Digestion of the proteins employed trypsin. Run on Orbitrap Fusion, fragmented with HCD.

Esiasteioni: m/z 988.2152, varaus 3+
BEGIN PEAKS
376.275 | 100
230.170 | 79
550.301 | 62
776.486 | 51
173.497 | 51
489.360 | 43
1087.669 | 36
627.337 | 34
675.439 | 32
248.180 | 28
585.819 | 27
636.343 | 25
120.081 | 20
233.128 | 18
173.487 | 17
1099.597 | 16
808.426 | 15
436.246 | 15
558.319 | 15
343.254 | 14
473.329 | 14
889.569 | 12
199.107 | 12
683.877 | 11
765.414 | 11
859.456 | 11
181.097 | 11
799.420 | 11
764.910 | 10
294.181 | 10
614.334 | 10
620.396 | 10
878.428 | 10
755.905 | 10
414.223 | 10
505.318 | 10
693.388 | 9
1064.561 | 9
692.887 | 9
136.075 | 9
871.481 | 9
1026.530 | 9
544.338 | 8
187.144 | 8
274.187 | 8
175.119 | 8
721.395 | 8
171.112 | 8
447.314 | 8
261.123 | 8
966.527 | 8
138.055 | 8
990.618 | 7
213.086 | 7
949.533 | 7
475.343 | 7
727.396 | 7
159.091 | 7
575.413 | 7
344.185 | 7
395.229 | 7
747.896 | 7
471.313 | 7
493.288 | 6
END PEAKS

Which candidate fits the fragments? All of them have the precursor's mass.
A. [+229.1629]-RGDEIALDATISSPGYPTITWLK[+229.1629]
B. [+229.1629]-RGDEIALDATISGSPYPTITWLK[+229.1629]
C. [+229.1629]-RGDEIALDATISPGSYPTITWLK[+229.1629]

B - [+229.1629]-RGDEIALDATISGSPYPTITWLK[+229.1629].

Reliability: 0.99
Identified fragments: 136.075 (Imm-Y), 159.091 (Imm-W), 171.112 (int. PT-CO), 181.097 (int. PT-H2O), 199.107 (int. PT), 230.170 (whole tag), 233.128 (int. PY-CO), 261.123 (int. PY), 344.185 (b4++), 376.275 (y1+), 436.246 (b6++), 489.360 (y2+), 544.338 (y7++), 550.301 (b8++), 558.319 (b3+), 585.819 (b9++), 627.337 (b10-H2O++), 636.343 (b10++), 675.439 (y3+), 683.877 (b11-H2O++), 692.887 (b11++), 693.388 (b11++ isotope), 727.396 (b12-H2O++), 755.905 (b13-H2O++), 764.910 (b13++), 765.414 (b13++ isotope), 776.486 (y4+), 799.420 (b14-H2O++), 808.426 (b14++), 871.481 (b6+), 889.569 (y5+), 990.618 (y6+), 1087.669 (y7+), 1099.597 (b8+)